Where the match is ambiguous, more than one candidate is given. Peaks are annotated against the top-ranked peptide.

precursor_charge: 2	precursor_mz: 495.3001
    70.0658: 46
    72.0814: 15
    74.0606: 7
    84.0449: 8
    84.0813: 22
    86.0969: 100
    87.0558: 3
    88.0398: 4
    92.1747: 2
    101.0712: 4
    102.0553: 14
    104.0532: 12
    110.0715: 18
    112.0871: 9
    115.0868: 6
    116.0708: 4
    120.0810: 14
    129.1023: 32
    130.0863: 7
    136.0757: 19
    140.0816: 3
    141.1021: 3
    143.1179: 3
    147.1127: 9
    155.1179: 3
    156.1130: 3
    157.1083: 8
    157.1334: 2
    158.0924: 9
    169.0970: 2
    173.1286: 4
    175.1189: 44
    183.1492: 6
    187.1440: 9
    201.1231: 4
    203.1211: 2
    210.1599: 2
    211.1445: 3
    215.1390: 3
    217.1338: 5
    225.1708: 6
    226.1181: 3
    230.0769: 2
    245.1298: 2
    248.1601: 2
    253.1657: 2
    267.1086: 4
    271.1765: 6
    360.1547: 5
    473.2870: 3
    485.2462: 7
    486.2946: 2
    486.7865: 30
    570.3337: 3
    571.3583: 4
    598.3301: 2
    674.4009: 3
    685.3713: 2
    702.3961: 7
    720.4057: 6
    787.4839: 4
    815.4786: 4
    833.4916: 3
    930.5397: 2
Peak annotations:
y(1) +R 175.1189
y(6) 720.4057
y(7) +L 833.4916
b(5) 571.3583
b(6) +M 702.3961
b(7) +I 815.4786
y(1)-H2O 157.1083
y(1)-NH3 158.0924
y(2)-NH3 271.1765
b(2)-NH3 253.1657
b(6)-NH3 685.3713
a(6) 674.4009
a(7) 787.4839
precursor-H2O 2+ 486.2946
precursor-NH3 2+ 486.7865
T immonium 74.0606
L/I immonium 86.0969
M immonium 104.0532
R-NH3 immonium 112.0871
First choice: RLSLTMIR (very high, 99%)
PTMs: none | Calculated mass: 988.5852 Da | Precursor mass error: +0.5 ppm | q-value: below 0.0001 | From protein: DNA-binding protein (VSAL_I1284, B6EK19) | Position in protein: 97-104 | Taxon: Aliivibrio salmonicida | Measured neutral mass: 988.586 Da | Order not shown by the fragments: S3-T5

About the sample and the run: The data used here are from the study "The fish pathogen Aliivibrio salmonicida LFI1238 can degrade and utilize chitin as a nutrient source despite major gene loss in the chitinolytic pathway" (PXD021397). Source species: Aliivibrio salmonicida LFI1238. The sample: strain: LFI1238; medium: minimal medium with 1% beta-chitin as sole carbon source; time: mid-exponential phase. The protein sample was treated with trypsin for digestion. Acquisition details: instrument Q Exactive, fragmentation HCD.